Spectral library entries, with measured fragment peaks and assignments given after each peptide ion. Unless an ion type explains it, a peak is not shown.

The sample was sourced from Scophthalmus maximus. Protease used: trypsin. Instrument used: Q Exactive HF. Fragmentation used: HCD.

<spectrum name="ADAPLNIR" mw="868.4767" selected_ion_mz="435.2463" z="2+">
<productMz>141.102 158.092 159.076 169.097 175.119 183.149 187.071 211.144 228.133 230.114 240.097 258.110 288.202 306.695 325.186 333.700 342.213 385.223 402.246 515.330 595.356 612.382 683.419 780.440 798.448</productMz>
<intensity>5 3 19 4 17 12 43 6 2 2 2 7 5 84 4 2 8 4 22 40 3 100 33 3 13</intensity>
<annotation>"AP-CO internal" "y(1)-NH3" "a(2)" "AP internal" "y(1)" "PL-CO internal" "b(2)" "PL internal" "LN internal" "a(3)" "b(3)-H2O" "b(3)" "y(2)" "y(5) 2+" "PLN internal" "y(6)-NH3 2+" "y(6) 2+" "y(3)-NH3" "y(3)" "y(4)" "y(5)-NH3" "y(5)" "y(6)" "y(7)-H2O" "y(7)"</annotation>
</spectrum>
Estimated confidence: 0.99

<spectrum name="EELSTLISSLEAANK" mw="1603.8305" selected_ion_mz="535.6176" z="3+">
<productMz>129.102 130.086 147.113 259.093 261.158 332.195 354.167 372.176 403.233 514.266 532.272 542.248 645.358 655.338 673.342 732.384 819.427 932.510</productMz>
<intensity>28 14 32 14 15 14 13 18 28 10 45 13 27 16 23 29 100 10</intensity>
<annotation>"y(1)-H2O" "y(1)-NH3" "y(1)" "b(2)" "y(2)" "y(3)" "b(3)-H2O" "b(3)" "y(4)" "y(5)-H2O" "y(5)" "b(5)-H2O" "y(6)" "b(6)-H2O" "b(6)" "y(7)" "y(8)" "y(9)"</annotation>
</spectrum>
Estimated confidence: 0.99